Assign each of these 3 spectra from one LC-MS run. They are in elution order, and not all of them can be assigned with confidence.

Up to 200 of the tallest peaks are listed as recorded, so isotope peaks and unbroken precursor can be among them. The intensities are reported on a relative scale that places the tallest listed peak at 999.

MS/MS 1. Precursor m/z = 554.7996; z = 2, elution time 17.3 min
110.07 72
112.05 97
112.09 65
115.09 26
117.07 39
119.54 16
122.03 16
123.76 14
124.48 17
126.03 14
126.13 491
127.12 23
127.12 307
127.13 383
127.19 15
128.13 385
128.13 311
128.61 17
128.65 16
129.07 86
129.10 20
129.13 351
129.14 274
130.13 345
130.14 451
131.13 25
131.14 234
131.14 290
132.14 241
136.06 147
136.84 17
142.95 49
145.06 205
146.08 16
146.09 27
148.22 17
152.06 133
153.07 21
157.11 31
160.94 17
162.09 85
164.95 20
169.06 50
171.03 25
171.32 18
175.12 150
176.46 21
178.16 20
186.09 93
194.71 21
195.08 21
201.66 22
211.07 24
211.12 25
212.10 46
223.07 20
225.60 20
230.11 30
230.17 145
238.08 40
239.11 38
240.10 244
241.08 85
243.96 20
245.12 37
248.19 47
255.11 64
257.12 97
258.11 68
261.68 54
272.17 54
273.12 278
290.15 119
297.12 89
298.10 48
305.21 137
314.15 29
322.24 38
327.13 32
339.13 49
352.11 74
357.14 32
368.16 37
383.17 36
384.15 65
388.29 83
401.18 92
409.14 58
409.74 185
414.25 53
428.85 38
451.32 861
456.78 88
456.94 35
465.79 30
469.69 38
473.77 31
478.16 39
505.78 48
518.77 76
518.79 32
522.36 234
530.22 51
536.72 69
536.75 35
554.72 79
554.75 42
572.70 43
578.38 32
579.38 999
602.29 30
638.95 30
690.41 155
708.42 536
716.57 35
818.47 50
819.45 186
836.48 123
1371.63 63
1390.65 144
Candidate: SGQQEGAK(tmtpro) (prob. 99%)
PTMs: a TMTpro tag on K8 | Chemical formula: C39[13C]7H78N12[15N]2O17 | Intensity explained: 71% | Protein match: Aldehyde dehydrogenase, mitochondrial (Aldh2, P47738) | Protein positions: 378-385 | Measured neutral mass: 1107.585 Da
Peak identities: 117.07 [a2], 126.13 [reporter], 127.12 [reporter], 127.12 [reporter], 127.13 [reporter], 128.13 [reporter], 128.13 [reporter], 129.07 [int(GA)], 129.13 [reporter], 129.14 [reporter], 130.13 [reporter], 130.14 [reporter], 131.13 [reporter], 131.14 [reporter], 131.14 [reporter], 132.14 [reporter], 145.06 [b2], 186.09 [int(GQ)], 230.11 [int(QE-CO)], 240.10 [int(QE-H2O)], 245.12 [a3], 255.11 [b3-H2O], 257.12 [int(QQ)], 258.11 [int(QE)], 273.12 [b3], 305.21 [whole tag], 314.15 [int(GQQ)], 383.17 [b4-H2O], 384.15 [b4-NH3], 401.18 [b4], 409.74 [y5-H2O 2+], 451.32 [y1], 473.77 [y6-H2O 2+], 522.36 [y2], 530.22 [b5], 579.38 [y3], 690.41 [y4-H2O], 708.42 [y4], 818.47 [y5-H2O], 819.45 [y5-NH3], 836.48 [y5]

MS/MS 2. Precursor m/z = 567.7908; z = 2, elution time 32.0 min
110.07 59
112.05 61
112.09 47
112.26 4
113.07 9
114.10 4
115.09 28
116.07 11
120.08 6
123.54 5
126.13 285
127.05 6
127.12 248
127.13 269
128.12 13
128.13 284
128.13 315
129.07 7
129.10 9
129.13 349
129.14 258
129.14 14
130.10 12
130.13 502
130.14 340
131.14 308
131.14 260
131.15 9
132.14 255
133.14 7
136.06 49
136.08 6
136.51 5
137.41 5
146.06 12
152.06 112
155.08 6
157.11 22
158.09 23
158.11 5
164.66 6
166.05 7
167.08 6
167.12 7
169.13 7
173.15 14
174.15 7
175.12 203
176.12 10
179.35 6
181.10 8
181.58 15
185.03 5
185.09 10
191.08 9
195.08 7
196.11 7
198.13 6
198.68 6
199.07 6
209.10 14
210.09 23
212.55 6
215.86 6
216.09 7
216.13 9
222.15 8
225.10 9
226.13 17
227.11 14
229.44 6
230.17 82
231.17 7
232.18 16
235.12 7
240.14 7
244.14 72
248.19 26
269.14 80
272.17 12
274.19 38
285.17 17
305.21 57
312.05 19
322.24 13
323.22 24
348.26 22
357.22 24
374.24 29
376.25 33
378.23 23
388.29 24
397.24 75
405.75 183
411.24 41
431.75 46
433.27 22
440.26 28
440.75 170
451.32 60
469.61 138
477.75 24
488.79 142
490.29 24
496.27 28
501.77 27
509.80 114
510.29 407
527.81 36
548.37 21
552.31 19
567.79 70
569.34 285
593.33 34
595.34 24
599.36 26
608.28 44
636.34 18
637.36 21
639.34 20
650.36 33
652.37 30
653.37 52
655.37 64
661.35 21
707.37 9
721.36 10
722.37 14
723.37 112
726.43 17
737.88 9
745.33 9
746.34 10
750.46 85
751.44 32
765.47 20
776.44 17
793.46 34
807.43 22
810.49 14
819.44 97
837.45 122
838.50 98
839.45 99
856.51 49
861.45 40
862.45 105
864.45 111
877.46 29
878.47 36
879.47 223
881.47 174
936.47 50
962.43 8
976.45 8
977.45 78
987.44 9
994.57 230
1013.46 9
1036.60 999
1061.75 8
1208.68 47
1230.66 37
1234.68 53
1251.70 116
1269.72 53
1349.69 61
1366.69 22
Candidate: (tmtpro)-AGGFRS(ph)R (prob. 80%)
Measured neutral mass: 1133.567 Da
Peak identities: 112.09 [imm R-NH3], 120.08 [imm F], 126.13 [reporter], 127.12 [reporter], 127.13 [reporter], 128.12 [reporter], 128.13 [reporter], 128.13 [reporter], 129.13 [reporter], 129.14 [reporter], 129.14 [reporter], 130.13 [reporter], 130.14 [reporter], 131.14 [reporter], 131.14 [reporter], 131.15 [reporter], 132.14 [reporter], 133.14 [reporter], 157.11 [y1-H2O], 158.09 [y1-NH3], 158.11 [y1-H2O isotope], 175.12 [y1], 176.12 [y1 isotope], 244.14 [y2-H3PO4], 305.21 [whole tag], 348.26 [a1], 376.25 [b1], 397.24 [b5 2+], 431.75 [b6-H3PO4 2+], 433.27 [b2], 490.29 [b3], 567.79 [p 2+], 637.36 [b4], 661.35 [y6-H3PO4], 765.47 [a5], 776.44 [b5-NH3], 793.46 [b5]

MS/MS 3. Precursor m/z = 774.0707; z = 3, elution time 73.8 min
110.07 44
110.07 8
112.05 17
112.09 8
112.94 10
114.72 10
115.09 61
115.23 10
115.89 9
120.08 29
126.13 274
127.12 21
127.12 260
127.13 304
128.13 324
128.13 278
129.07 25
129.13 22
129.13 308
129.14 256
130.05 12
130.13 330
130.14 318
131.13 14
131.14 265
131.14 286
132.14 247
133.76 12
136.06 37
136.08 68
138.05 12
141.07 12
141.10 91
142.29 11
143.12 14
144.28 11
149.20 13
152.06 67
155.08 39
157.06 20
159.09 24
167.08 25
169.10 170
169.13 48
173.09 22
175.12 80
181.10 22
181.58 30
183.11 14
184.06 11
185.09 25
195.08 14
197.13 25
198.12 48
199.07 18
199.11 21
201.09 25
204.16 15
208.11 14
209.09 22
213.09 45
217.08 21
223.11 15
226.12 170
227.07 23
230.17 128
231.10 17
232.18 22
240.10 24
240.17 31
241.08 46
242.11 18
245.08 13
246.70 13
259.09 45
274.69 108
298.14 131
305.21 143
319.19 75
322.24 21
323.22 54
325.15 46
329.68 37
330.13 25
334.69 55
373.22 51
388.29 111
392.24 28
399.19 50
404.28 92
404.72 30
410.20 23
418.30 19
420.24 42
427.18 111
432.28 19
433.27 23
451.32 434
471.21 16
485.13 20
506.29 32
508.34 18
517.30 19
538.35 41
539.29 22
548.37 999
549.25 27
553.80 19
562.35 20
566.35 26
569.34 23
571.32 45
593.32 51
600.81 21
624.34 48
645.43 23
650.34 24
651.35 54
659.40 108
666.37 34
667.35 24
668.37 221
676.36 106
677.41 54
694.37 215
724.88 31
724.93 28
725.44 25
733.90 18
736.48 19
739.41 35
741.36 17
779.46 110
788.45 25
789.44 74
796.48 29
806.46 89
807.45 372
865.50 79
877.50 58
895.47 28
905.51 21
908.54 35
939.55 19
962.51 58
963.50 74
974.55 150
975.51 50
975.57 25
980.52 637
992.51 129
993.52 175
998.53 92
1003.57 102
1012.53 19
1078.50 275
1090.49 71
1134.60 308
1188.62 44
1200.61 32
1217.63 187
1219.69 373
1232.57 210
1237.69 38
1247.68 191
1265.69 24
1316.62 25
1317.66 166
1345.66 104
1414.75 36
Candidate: (tmtpro)-SNSTLPVPQPSS(ph)APPTPTR with an M+2 precursor (prob. 65%); else (tmtpro)-SNSTLPVPQPS(ph)SAPPTPTR with an M+2 precursor (prob. 25%)
The site of the modification is ambiguous.
Protein match: Retinoblastoma-like protein 2 (Rbl2, Q64700) | Protein positions: 965-983 | Measured neutral mass: 2319.190 Da (M+2 peak)
Peak identities (best match): 112.09 [imm R-NH3], 126.13 [reporter], 127.12 [reporter], 127.12 [reporter], 127.13 [reporter], 128.13 [reporter], 128.13 [reporter], 129.13 [reporter], 129.13 [reporter], 129.14 [reporter], 130.13 [reporter], 130.14 [reporter], 131.13 [reporter], 131.14 [reporter], 131.14 [reporter], 132.14 [reporter], 175.12 [y1], 305.21 [whole tag], 334.69 [y6 2+], 373.22 [y3], 392.24 [b1], 404.72 [y8-H3PO4 2+], 410.20 [int(PQPS)], 506.29 [b2], 571.32 [y5], 593.32 [b3], 651.35 [y6-NH3], 666.37 [a4], 668.37 [y6], 676.36 [b4-H2O], 694.37 [b4], 739.41 [y7], 779.46 [a5], 789.44 [b5-H2O], 807.45 [b5], 895.47 [y9-H3PO4], 992.51 [y10-H3PO4], 993.52 [y10-H3PO4 isotope], 1003.57 [b7], 1090.49 [y10], 1217.63 [y12-H3PO4]

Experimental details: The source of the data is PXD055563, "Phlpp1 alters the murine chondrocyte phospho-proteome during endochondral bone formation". This one is from Mus musculus. The proteins underwent trypsin digestion. Mass spectrometer: Orbitrap Fusion Lumos.